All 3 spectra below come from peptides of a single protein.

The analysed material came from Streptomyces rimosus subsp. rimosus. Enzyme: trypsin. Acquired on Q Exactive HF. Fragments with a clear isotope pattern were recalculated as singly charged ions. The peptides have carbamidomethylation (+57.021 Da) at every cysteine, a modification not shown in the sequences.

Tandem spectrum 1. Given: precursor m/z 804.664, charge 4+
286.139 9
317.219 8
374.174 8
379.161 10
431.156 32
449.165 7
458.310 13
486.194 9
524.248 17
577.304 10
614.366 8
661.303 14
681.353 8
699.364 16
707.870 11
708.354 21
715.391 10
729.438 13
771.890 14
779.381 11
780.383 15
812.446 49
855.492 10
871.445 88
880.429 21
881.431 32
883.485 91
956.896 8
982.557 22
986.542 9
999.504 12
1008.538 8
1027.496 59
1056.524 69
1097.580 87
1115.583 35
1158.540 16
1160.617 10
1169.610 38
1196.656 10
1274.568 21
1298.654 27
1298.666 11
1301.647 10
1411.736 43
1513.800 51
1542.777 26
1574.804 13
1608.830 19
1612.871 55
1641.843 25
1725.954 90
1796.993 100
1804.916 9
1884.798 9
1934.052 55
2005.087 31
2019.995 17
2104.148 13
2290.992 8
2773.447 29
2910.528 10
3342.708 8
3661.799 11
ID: AGMRPVSLAVDVTNYVMLELGQPLHAYDR, high, 99%
Ion assignments:
- y4, 524.248
- y5, 661.303
- y7, 871.445
- y8, 999.504
- y9, 1056.524
- y10, 1169.610
- y11, 1298.654
- y13, 1542.777
- y13(2+), 771.890
- y14, 1641.843
- y17, 2019.995
- b7, 699.364
- b8, 812.446
- b9, 883.485
- b10, 982.557
- b11, 1097.580
- b12, 1196.656
- b14, 1411.736
- b15, 1574.804
- b17, 1804.916
- b7-H2O, 681.353
- a9, 855.492
- int. AVD, 286.139
- int. MLE, 374.174
- int. TNY, 379.161

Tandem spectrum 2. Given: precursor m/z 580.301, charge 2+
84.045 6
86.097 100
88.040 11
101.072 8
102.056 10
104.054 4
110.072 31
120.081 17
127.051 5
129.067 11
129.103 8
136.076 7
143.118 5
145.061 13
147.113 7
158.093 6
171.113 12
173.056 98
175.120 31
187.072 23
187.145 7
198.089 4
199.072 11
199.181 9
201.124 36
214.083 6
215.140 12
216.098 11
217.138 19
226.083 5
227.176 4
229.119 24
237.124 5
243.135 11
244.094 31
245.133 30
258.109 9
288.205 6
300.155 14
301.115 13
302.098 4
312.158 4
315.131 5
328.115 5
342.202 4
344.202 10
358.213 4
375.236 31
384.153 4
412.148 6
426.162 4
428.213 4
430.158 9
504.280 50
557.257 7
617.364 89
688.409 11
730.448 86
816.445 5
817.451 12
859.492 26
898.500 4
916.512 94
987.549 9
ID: DGAGELLESLR, high, 99%
Ion assignments:
- y1, 175.120
- y2, 288.205
- y3, 375.236
- y4, 504.280
- y5, 617.364
- y6, 730.448
- y7, 859.492
- y8, 916.512
- y9, 987.549
- b2, 173.056
- b3, 244.094
- b4, 301.115
- b5, 430.158
- y1-NH3, 158.093
- y3-NH3, 358.213
- y8-H2O, 898.500
- b3-H2O, 226.083
- b5-H2O, 412.148
- a1, 88.040
- a2, 145.061
- a3, 216.098
- int. GA-CO, 101.072
- int. GA, 129.067
- int. GE, 187.072
- int. LL-CO, 199.181
- int. SL, 201.124
- int. EL-CO, 215.140
- int. LL, 227.176
- int. EL, 243.135
- int. AGE, 258.109
- int. GEL, 300.155
- int. GAGE, 315.131
- E-H2O immonium, 84.045
- L/I immonium, 86.097
- E immonium, 102.056

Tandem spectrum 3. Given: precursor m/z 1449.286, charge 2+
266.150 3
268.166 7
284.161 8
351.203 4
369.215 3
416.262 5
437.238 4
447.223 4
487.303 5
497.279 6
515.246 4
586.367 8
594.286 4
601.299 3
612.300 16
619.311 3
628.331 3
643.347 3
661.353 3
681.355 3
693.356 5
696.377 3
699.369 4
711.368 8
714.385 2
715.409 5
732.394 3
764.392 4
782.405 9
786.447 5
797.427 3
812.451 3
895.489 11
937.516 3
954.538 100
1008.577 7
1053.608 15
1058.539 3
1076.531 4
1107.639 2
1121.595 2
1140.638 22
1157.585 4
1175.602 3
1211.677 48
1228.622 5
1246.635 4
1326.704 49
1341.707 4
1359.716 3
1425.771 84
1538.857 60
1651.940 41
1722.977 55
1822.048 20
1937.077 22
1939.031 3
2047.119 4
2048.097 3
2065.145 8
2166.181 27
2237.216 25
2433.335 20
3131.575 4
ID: ISTYPVATQDVALIVDASVPAAEVAGALR, high, 99%
Ion assignments:
- y4, 416.262
- y5, 487.303
- y6, 586.367
- y7, 715.409
- y8, 786.447
- y10, 954.538
- y11, 1053.608
- y12, 1140.638
- y13, 1211.677
- y14, 1326.704
- y15, 1425.771
- y16, 1538.857
- y17, 1651.940
- y18, 1722.977
- y19, 1822.048
- y20, 1937.077
- y21, 2065.145
- y22, 2166.181
- y23, 2237.216
- y25, 2433.335
- b6, 661.353
- b7, 732.394
- b10, 1076.531
- b11, 1175.602
- b12, 1246.635
- b13, 1359.716
- y10-NH3, 937.516
- y21-H2O, 2047.119
- y21-NH3, 2048.097
- b3-H2O, 284.161
- b4-H2O, 447.223
- b6-H2O, 643.347
- b7-H2O, 714.385
- b11-H2O, 1157.585
- b12-H2O, 1228.622
- b13-H2O, 1341.707
- int. PVA, 268.166
- int. PVAT, 369.215
- int. PVATQD, 612.300

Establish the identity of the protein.
Phenylalanine--tRNA ligase beta subunit (pheT, A0ABY3ZAC5).

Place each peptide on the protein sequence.
AGMRPVSLAVDVTNYVMLELGQPLHAYDR (250-278), ISTYPVATQDVALIVDASVPAAEVAGALR (746-774), DGAGELLESLR (775-785).

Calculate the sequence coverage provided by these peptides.
8% of the sequence (69 out of 842 residues).